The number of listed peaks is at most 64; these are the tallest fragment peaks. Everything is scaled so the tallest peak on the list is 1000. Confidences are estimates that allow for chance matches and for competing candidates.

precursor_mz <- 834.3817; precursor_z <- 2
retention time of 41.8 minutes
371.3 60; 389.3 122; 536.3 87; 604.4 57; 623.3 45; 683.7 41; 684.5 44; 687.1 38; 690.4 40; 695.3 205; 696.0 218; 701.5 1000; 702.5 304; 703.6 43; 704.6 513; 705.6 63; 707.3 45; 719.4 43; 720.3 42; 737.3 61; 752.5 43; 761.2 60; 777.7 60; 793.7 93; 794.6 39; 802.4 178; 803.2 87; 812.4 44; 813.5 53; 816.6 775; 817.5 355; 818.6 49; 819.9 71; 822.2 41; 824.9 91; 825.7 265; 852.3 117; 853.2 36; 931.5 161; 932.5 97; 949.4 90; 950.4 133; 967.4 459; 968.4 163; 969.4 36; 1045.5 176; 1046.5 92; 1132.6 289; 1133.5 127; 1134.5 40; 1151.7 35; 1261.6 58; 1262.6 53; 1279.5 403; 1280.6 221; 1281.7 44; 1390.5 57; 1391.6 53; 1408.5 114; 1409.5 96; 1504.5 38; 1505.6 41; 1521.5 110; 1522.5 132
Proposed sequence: FLQM(ox)SNDDPSQELK (confidence 0.99)
Formula: C70H110N18O27S
Theoretical neutral mass: 1666.7509 Da
Precursor error: -1.2 ppm
Explained intensity: 75%
Bond coverage: 11 of 13
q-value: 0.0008
Precursor neutral mass: 1666.749 Da
Residues whose order the peaks leave open: F1-L2, Q11-E12
Annotated peaks: y3 or b3 = 389.3, b4 = 536.3, y5 = 604.4, b5 = 623.3, y6-NH3 = 684.5, y12-H2O(2+) = 695.3, y6 = 701.5, y6 M+1 = 702.5, y12(2+) = 704.6, b6-H2O = 719.4, b6 = 737.3, y7 = 816.6, y7 M+1 = 817.5, prec-H2O(2+) = 825.7, b7 = 852.3, b7 M+1 = 853.2, y8 = 931.5, y8 M+1 = 932.5, b8-H2O = 949.4, b8-NH3 = 950.4, b8 = 967.4, b8 M+1 = 968.4, y9 = 1045.5, y10 = 1132.6, b10 = 1151.7, y11 = 1279.5, y11 M+1 = 1280.6, b12 = 1408.5, b12 M+1 = 1409.5, b13-NH3 = 1504.5, b13-NH3 M+1 = 1505.6, b13 = 1521.5

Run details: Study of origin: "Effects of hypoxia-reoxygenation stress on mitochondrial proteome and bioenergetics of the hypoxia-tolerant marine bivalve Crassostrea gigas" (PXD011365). The sample is from Magallana gigas. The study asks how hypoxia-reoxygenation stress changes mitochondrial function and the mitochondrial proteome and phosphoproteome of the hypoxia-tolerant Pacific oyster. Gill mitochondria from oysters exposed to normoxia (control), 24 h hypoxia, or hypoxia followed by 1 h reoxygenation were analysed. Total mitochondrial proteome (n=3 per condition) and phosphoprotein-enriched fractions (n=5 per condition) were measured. Conditions of this sample: material: gill mitochondria. The proteins were cleaved with trypsin. Peptide fragmentation: CID. Low-resolution MS/MS; allow 0.5 m/z on fragment masses.